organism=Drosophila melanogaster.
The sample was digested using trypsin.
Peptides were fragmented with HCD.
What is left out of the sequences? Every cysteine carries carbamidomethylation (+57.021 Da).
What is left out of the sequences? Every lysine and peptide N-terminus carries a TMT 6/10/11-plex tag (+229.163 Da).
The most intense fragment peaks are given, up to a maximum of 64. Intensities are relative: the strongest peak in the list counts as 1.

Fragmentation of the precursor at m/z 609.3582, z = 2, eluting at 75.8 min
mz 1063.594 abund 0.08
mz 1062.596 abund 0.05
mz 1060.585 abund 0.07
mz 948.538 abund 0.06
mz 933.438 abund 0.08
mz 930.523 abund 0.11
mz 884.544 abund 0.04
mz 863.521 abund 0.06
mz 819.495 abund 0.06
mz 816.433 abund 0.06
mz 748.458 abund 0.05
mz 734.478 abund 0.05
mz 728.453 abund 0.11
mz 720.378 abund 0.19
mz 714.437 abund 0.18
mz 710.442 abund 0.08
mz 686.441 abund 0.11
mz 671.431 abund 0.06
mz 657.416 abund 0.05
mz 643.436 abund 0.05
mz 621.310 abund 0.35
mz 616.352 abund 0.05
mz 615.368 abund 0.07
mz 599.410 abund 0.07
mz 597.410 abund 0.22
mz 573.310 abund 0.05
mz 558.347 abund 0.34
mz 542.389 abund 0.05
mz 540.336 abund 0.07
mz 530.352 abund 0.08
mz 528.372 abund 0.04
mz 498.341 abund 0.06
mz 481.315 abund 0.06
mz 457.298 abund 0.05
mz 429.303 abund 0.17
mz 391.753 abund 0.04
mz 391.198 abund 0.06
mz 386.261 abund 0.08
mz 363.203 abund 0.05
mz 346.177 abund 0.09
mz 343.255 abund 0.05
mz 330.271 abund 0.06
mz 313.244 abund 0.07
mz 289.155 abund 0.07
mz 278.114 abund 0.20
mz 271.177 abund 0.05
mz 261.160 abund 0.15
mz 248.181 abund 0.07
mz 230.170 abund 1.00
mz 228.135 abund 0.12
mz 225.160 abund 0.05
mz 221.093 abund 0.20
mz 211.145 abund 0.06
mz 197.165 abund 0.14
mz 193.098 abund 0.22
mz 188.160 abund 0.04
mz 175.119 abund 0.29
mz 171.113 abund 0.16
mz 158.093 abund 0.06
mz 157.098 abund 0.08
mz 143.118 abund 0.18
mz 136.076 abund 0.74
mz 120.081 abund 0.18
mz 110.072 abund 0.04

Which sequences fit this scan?
FEDVPLLR
Posterior probability: 99%
Other possibilities: -

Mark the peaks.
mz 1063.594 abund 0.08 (?)
mz 1062.596 abund 0.05 (?)
mz 1060.585 abund 0.07 (?)
mz 948.538 abund 0.06 (?)
mz 933.438 abund 0.08 (?)
mz 930.523 abund 0.11 (b6)
mz 884.544 abund 0.04 (?)
mz 863.521 abund 0.06 (?)
mz 819.495 abund 0.06 (?)
mz 816.433 abund 0.06 (?)
mz 748.458 abund 0.05 (?)
mz 734.478 abund 0.05 (?)
mz 728.453 abund 0.11 (?)
mz 720.378 abund 0.19 (b4)
mz 714.437 abund 0.18 (?)
mz 710.442 abund 0.08 (?)
mz 686.441 abund 0.11 (?)
mz 671.431 abund 0.06 (?)
mz 657.416 abund 0.05 (?)
mz 643.436 abund 0.05 (?)
mz 621.310 abund 0.35 (b3)
mz 616.352 abund 0.05 (?)
mz 615.368 abund 0.07 (?)
mz 599.410 abund 0.07 (?)
mz 597.410 abund 0.22 (y5)
mz 573.310 abund 0.05 (?)
mz 558.347 abund 0.34 (?)
mz 542.389 abund 0.05 (?)
mz 540.336 abund 0.07 (?)
mz 530.352 abund 0.08 (?)
mz 528.372 abund 0.04 (?)
mz 498.341 abund 0.06 (y4)
mz 481.315 abund 0.06 (y4-NH3)
mz 457.298 abund 0.05 (?)
mz 429.303 abund 0.17 (?)
mz 391.753 abund 0.04 (?)
mz 391.198 abund 0.06 (?)
mz 386.261 abund 0.08 (?)
mz 363.203 abund 0.05 (?)
mz 346.177 abund 0.09 (?)
mz 343.255 abund 0.05 (?)
mz 330.271 abund 0.06 (?)
mz 313.244 abund 0.07 (?)
mz 289.155 abund 0.07 (?)
mz 278.114 abund 0.20 (?)
mz 271.177 abund 0.05 (y2-NH3)
mz 261.160 abund 0.15 (?)
mz 248.181 abund 0.07 (?)
mz 230.170 abund 1.00 (tag ion)
mz 228.135 abund 0.12 (?)
mz 225.160 abund 0.05 (?)
mz 221.093 abund 0.20 (?)
mz 211.145 abund 0.06 (?)
mz 197.165 abund 0.14 (?)
mz 193.098 abund 0.22 (?)
mz 188.160 abund 0.04 (?)
mz 175.119 abund 0.29 (y1)
mz 171.113 abund 0.16 (?)
mz 158.093 abund 0.06 (y1-NH3)
mz 157.098 abund 0.08 (?)
mz 143.118 abund 0.18 (?)
mz 136.076 abund 0.74 (?)
mz 120.081 abund 0.18 (F immonium)
mz 110.072 abund 0.04 (?)

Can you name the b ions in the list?
b3, b4 and b6.

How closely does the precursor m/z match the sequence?
The mass error is 0.0 ppm, as the calculated m/z is 609.3582.

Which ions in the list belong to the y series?
y1, y4 and y5.